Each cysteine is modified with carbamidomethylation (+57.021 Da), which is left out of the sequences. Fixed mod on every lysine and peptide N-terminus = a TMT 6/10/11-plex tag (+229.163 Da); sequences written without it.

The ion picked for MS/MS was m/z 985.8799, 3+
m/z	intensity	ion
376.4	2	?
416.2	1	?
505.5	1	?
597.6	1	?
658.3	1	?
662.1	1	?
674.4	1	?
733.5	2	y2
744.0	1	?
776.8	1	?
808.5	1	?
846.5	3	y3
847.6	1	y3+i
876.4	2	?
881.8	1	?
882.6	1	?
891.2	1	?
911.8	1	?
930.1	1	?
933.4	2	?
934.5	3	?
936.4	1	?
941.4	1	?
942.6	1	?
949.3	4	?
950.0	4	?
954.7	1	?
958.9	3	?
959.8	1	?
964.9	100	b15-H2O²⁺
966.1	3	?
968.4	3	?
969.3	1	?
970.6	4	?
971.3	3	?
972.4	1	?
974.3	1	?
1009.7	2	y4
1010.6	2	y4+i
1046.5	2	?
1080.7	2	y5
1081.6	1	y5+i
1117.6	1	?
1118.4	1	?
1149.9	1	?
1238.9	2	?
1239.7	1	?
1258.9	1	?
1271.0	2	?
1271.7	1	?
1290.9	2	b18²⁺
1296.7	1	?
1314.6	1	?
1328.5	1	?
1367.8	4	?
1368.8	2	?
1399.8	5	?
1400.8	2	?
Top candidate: ADLEM[Oxidation]QIES[Formyl]LTEELAYLKK (very weak); alternatively ADLEM[Oxidation]QIESLT[Formyl]EELAYLKK (very weak)
Neutral mass: 2954.618 Da

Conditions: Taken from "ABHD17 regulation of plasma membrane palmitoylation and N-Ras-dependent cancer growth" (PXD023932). Taxon: Homo sapiens. Recorded for this sample: strain: OCI-AML3; material: cells. The protein sample was treated with trypsin for digestion. MS/MS fragmentation: CID. Expect fragment mass errors of up to 0.5 m/z.